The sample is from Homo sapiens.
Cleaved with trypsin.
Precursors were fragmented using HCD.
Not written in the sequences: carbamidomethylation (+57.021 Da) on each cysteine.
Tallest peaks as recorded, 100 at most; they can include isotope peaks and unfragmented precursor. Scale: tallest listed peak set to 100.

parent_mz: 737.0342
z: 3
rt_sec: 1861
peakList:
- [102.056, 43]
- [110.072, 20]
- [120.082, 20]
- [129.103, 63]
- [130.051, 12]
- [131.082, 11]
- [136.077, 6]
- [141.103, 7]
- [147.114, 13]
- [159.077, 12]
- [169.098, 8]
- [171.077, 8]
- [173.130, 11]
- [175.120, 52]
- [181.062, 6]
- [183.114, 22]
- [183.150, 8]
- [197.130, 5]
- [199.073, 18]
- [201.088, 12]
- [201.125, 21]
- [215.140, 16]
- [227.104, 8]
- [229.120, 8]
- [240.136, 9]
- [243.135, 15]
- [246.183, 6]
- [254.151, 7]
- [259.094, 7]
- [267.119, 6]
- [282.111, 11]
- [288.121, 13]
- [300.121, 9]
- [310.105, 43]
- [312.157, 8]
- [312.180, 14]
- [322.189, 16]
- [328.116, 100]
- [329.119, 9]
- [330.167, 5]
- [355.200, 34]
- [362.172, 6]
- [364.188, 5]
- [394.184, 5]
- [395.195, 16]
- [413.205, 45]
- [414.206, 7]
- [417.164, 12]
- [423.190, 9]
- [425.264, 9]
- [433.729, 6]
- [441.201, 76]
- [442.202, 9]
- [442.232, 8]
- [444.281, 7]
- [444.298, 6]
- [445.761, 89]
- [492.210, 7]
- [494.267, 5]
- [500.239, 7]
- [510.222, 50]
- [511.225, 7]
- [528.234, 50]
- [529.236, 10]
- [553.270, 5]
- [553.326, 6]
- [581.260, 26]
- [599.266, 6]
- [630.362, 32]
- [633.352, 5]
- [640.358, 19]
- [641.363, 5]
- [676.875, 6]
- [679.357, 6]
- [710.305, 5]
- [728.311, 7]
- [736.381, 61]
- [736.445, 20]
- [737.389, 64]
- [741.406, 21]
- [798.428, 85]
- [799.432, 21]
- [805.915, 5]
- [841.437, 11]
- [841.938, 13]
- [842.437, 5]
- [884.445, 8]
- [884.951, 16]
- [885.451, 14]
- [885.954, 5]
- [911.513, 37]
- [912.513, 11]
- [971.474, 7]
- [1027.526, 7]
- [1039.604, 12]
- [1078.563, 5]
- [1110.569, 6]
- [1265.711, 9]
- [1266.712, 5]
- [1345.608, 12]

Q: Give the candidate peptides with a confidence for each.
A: (pyro)-QSELSAEESPEKLGTSQLHR
Estimated confidence: very high, 99%

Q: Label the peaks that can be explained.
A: 102.056 immonium E, 110.072 immonium H, 131.082 int. SA-CO, 159.077 int. SA, 171.077 a2, 173.130 int. LS-CO, 175.120 y1, 181.062 b2-H2O, 183.114 int. LS-H2O, 199.073 b2, 201.088 int. AE, 201.125 int. LS, 215.140 int. EL-CO, 227.104 int. PE, 243.135 int. EL, 259.094 int. EE, 288.121 int. SAE, 300.121 a3, 310.105 b3-H2O, 312.157 int. SEL-H2O, 312.180 y2, 328.116 b3, 329.119 b3 M+1, 330.167 int. SEL, 355.200 int. PEK, 413.205 a4, 414.206 a4 M+1, 417.164 int. SAEE, 423.190 b4-H2O, 425.264 y3, 441.201 b4, 442.202 b4 M+1, 442.232 int. SPEK, 500.239 a5, 510.222 b5-H2O, 511.225 b5-H2O M+1, 528.234 b5, 529.236 b5 M+1, 553.326 y4, 581.260 b6-H2O, 599.266 b6, 633.352 y11 2+, 640.358 y5, 641.363 y5 M+1, 676.875 y12 2+, 710.305 b7-H2O, 728.311 b7, 741.406 y6, 798.428 y7, 799.432 y7 M+1, 805.915 y14 2+, 841.437 y15 2+, 841.938 y15 2+ M+1, 842.437 y15 2+ M+2, 884.951 y16 2+, 885.451 y16 2+ M+1, 885.954 y16 2+ M+2, 911.513 y8, 912.513 y8 M+1, 1039.604 y9, 1265.711 y11, 1266.712 y11 M+1

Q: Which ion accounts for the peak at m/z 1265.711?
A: You are looking at y11 at m/z 1265.711, which corresponds to the last 11 residues (PEKLGTSQLHR), charge 1+.